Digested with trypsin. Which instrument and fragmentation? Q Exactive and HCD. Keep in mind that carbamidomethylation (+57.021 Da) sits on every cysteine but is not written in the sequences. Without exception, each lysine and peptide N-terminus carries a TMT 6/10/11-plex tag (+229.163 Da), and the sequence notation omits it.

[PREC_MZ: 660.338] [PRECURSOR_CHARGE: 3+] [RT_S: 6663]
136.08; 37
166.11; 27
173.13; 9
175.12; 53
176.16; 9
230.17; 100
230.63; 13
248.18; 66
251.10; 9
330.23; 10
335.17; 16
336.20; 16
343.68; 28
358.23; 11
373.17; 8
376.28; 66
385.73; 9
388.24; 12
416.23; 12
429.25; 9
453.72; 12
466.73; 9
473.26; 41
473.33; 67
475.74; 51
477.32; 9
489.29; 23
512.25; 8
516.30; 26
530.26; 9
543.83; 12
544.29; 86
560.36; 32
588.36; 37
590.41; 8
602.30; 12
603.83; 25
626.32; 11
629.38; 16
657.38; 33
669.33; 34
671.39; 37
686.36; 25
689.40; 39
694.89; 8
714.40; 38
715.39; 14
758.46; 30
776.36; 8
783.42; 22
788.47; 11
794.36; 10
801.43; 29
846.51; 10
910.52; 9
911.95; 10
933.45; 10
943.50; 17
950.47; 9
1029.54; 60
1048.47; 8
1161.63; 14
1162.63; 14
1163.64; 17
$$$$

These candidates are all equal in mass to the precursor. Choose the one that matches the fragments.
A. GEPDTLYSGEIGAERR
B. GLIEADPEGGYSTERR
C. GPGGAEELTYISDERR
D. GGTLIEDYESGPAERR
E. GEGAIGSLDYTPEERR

E (GEGAIGSLDYTPEERR).

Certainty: 0.99
Annotated peaks:
175.12: y(1) +R
166.11: y(2)^2+ +R
230.63: y(3)^2+ +E
686.36: y(5) +PE
343.68: y(5)^2+
950.47: y(7) +YT
475.74: y(7)^2+
416.23: b(2) +GE
473.26: b(3) +G
544.29: b(4) +A
657.38: b(5) +I
714.40: b(6) +G
801.43: b(7) +S
1029.54: b(9) +LD
669.33: y(5)-NH3
335.17: y(5)-NH3^2+
933.45: y(7)-NH3
466.73: y(7)-H2O^2+
1048.47: y(8)-NH3
783.42: b(7)-H2O
388.24: a(2)
516.30: a(4)
629.38: a(5)
373.17: int GSLD
512.25: int PEER
136.08: imm Y
230.17: whole tag